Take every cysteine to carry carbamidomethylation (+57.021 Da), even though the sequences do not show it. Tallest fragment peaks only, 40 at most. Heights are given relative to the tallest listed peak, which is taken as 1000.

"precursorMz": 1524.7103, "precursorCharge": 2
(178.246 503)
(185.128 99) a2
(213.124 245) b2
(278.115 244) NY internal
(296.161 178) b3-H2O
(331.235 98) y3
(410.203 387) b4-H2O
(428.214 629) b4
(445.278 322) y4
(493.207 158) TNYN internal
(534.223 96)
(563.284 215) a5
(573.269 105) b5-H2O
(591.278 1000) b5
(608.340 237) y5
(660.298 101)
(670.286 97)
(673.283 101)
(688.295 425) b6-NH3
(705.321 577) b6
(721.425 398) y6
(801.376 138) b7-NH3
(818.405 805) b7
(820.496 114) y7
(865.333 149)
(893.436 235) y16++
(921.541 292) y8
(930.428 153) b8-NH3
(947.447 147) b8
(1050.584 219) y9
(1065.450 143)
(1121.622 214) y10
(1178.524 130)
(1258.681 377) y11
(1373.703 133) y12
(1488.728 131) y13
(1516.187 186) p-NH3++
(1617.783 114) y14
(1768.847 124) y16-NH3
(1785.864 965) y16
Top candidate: [Delta:H(2)C(2)]-VSTNYNIESNDPAEDDHAETVLYNALK [0.90]
PTMs: an acetaldehyde adduct on the N-terminus; Monoisotopic mass: 3047.3996 Da; Mass error: +2.1 ppm; Intensity explained: 88%; Bonds covered: 19 of 26; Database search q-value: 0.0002; Neutral mass: 3047.406 Da; Stretches of unproven order: V1-S2, T3-N4, S9-D11, P12-A13, A25-K27

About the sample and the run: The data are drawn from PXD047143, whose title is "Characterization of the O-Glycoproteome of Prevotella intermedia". The sample was sourced from Prevotella intermedia ATCC 25611 = DSM 20706. Conditions of this sample: strain: ATCC 25611. Digestion protease: trypsin. The mass spectrometer used for acquisition was Orbitrap Fusion Lumos.